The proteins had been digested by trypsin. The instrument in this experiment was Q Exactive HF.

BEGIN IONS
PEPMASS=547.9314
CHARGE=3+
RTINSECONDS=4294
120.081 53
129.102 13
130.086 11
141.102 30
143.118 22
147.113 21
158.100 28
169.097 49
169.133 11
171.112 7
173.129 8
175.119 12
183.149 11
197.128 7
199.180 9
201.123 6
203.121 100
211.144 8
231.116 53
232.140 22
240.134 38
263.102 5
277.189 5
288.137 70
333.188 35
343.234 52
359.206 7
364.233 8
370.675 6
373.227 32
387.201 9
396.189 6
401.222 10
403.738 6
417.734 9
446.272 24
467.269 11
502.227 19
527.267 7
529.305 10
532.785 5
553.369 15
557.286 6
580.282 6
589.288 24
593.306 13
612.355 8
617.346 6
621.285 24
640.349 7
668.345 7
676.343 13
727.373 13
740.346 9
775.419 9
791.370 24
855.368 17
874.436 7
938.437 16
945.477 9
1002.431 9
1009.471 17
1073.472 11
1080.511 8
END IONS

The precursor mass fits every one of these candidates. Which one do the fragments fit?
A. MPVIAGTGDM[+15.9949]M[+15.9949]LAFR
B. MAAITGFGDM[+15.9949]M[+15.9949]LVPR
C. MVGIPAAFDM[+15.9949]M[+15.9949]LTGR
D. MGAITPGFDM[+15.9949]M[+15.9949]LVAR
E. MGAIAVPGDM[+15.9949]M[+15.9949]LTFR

Select C (MVGIPAAFDM[+15.9949]M[+15.9949]LTGR).

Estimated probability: 99%
Ion assignments:
mz,ion
175.12,y1
232.14,y2
333.19,y3
446.27,y4
593.31,y5
740.35,y6
370.68,y6²⁺
855.37,y7
1002.43,y8
1073.47,y9
621.29,y11²⁺
231.12,b2
288.14,b3
401.22,b4
640.35,b7
529.31,y5-CH4SO
676.34,y6-CH4SO
791.37,y7-CH4SO
938.44,y8-CH4SO
1009.47,y9-CH4SO
1080.51,y10-CH4SO
589.29,y11-CH4SO²⁺
203.12,a2
373.23,a4
612.36,a7
141.10,internal PA-CO
143.12,internal GI-CO
169.10,internal PA
171.11,internal GI
183.15,internal IP-CO
211.14,internal IP
240.13,internal PAA
263.10,internal FD
387.20,internal PAAF
502.23,internal PAAFD
120.08,imm F